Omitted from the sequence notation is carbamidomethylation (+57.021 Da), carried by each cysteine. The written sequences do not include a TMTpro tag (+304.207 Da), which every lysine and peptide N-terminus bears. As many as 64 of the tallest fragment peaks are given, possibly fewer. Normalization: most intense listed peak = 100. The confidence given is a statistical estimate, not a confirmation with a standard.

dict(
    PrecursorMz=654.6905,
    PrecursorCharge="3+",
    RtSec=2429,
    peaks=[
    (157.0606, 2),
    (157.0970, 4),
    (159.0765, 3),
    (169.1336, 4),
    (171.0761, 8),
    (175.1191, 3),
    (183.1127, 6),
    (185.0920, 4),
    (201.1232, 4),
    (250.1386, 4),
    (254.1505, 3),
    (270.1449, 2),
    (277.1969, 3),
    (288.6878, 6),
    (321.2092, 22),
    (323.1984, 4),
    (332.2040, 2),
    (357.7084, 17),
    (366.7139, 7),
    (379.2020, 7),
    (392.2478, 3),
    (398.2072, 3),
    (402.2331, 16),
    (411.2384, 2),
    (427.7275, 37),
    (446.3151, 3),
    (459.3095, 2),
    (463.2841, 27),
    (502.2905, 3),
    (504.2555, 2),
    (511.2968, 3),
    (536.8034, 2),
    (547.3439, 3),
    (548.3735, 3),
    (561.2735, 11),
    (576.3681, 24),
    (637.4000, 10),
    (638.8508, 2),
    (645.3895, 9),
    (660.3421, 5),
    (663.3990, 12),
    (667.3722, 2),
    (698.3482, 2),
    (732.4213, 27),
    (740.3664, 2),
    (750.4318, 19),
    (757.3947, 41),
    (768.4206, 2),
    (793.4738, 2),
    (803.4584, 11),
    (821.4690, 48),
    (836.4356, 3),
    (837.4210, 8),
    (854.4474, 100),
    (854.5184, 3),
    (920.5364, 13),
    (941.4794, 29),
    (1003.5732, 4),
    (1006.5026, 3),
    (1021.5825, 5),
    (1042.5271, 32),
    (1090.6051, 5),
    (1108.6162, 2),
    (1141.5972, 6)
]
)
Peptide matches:
1. SAISSAVTSPPVGNQSR (prob. 99%)
Elemental formula: C76[13C]7H141N23[15N]2O29
Calculated monoisotopic mass: 1961.0503 Da
Error: -0.3 ppm
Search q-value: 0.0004
Precursor neutral mass: 1961.050 Da
Order not fixed by the main ion series: N14-S16
Assigned peaks:
m/z 854.45: y8
m/z 821.47: b6
m/z 757.39: y7
m/z 427.73: y8^2
m/z 1042.53: y10
m/z 941.48: y9
m/z 463.28: b2
m/z 732.42: b5-H2O
m/z 576.37: b3
m/z 750.43: b5
m/z 920.54: b7
m/z 663.40: b4
m/z 561.27: y5
m/z 803.46: b6-H2O
m/z 645.39: b4-H2O
m/z 837.42: y8-NH3
m/z 379.20: y7^2
m/z 183.11: int. IS-H2O
m/z 1141.60: y11
m/z 1021.58: b8
m/z 660.34: y6
m/z 1090.61: b9-H2O
m/z 185.09: int. SP
m/z 201.12: int. IS
m/z 1003.57: b8-H2O
m/z 157.10: int. VG
m/z 254.15: int. PVG
m/z 159.08: int. SA
m/z 392.25: b1
m/z 175.12: y1
m/z 836.44: y8-H2O
m/z 548.37: a3
m/z 793.47: a6
m/z 1108.62: b9
m/z 504.26: y4
m/z 740.37: y7-NH3

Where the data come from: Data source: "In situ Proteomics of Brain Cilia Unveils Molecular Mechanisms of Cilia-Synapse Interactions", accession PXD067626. Taxonomy: Mus musculus. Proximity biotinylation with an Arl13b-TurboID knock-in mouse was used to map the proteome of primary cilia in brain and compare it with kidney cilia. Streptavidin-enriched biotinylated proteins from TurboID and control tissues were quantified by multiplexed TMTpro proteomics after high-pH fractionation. Experimental condition: extract: streptavidin-enriched biotinylated proteins; fraction: fraction 8. Digestion of the proteins employed trypsin. Method used for fragmentation: HCD.